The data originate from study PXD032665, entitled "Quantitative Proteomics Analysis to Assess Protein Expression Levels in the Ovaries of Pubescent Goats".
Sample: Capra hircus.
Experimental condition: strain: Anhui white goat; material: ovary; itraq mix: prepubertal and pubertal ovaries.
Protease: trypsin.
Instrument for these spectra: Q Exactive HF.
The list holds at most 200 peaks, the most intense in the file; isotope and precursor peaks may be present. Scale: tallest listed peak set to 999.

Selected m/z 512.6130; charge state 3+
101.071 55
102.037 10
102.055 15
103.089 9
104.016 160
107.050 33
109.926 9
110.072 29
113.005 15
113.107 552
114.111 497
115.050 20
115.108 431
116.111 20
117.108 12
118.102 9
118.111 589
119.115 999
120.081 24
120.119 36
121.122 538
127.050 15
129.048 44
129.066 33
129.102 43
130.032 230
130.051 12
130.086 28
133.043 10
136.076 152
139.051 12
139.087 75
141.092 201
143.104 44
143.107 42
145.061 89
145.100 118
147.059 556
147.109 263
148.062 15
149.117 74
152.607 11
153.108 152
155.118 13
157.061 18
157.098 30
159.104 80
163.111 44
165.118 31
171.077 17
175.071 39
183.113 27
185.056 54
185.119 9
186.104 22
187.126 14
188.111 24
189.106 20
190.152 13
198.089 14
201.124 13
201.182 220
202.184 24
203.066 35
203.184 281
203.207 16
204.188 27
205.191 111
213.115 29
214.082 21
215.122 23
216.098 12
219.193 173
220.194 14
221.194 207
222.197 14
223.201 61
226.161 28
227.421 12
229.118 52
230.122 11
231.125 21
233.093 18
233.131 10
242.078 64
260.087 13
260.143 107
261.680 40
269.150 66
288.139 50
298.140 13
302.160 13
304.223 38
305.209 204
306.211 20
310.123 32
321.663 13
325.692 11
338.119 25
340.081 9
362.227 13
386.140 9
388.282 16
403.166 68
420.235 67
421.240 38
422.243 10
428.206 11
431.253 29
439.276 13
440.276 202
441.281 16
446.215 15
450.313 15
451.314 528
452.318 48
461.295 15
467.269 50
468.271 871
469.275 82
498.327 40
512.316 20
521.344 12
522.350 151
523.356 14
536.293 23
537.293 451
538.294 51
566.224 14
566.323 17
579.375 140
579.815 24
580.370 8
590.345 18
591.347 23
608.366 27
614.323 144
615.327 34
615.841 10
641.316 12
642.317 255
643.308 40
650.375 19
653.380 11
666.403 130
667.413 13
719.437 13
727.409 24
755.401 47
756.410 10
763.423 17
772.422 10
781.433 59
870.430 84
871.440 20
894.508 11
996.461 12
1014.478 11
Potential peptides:
#1 (itraq8)-YC(pam)LDSGAK(itraq8) [highly likely, 90%]
Mods: an iTRAQ 8-plex tag on the N-terminus, propionamide on C2 and an iTRAQ 8-plex tag on K8
Chemical formula: C53[13C]14H110N16[15N]2O20S
Precursor error: -6.7 ppm
Share of listed intensity explained: 54%
Bonds covered: 7 of 7
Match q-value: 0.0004
From protein: Phosphoglycerate kinase (PGK1, A0A452E122)
Taxon: Capra hircus
Neutral mass: 1534.817 Da
Order not fixed by the main ion series: none
Identified fragments: 113.107 reporter ion, 114.111 reporter ion, 115.108 reporter ion, 116.111 reporter ion, 117.108 reporter ion, 118.102 reporter ion, 118.111 reporter ion, 119.115 reporter ion, 120.119 reporter ion, 121.122 reporter ion, 136.076 imm. Y, 216.098 internal SGA, 226.161 y1 2+, 260.087 internal DSG, 261.680 y2 2+, 305.209 tag ion, 306.211 tag ion iso1, 440.276 a1, 441.281 a1 iso1, 451.314 y1, 452.318 y1 iso1, 468.271 b1, 469.275 b1 iso1, 522.350 y2, 523.356 y2 iso1, 579.375 y3, 614.323 a2, 615.327 a2 iso1, 642.317 b2, 666.403 y4, 727.409 a3, 755.401 b3, 756.410 b3 iso1, 763.423 y5-H2O, 781.433 y5, 870.430 b4, 871.440 b4 iso1, 894.508 y6, 996.461 b6-H2O, 1014.478 b6